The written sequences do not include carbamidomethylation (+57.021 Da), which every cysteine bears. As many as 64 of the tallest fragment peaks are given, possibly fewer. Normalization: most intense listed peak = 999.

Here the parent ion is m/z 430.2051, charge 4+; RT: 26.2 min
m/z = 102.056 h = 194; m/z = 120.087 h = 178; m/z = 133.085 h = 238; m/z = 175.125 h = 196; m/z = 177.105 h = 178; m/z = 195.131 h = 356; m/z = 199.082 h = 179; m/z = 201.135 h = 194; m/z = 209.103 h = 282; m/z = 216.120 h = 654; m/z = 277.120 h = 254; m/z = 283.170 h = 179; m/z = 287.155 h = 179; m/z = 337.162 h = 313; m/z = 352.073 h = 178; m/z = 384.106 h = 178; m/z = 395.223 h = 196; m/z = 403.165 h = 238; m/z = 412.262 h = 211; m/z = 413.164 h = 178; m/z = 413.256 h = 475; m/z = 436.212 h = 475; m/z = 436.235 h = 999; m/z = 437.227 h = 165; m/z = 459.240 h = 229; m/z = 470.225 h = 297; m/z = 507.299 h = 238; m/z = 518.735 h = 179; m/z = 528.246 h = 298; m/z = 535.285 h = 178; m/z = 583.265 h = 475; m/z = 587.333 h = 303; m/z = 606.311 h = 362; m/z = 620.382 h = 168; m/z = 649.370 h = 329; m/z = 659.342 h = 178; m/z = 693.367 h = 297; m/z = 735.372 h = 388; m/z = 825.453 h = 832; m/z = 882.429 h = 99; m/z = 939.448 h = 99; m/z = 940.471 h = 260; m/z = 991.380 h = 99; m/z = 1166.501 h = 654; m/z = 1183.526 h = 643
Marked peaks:
y3+ +FHR 459.240
y4+ +F 606.311
y5+ +E 735.372
y6+ +F 882.429
y7+ +G 939.448
y7++ 470.225
y9+ +ED 1183.526
b2+ +AH 209.103
b3+ +Q 337.162
b4+ +V 436.235
y8-H2O++ 518.735
y9-NH3+ 1166.501
y9-H2O++ 583.265
immonium E 102.056
First choice: AHQVVEDGFEFFHR
Match probability: 99%
Other possibilities: none
PTMs: none
Calculated monoisotopic mass: 1716.8009 Da
Precursor error: -5.6 ppm
Matched intensity: 39%
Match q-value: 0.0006
Neutral mass: 1716.791 Da
Stretches of unproven order: A1-H2, E6-D7, F12-R14

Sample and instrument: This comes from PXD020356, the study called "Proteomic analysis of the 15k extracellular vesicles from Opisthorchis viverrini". Sample from Opisthorchis viverrini. Recorded for this sample: material: extracellular vesicles pelleting at 15,000 g (microvesicles); extract: EV cargo (luminal) proteins. Digestion was done with trypsin. Spectrometer: TripleTOF 6600.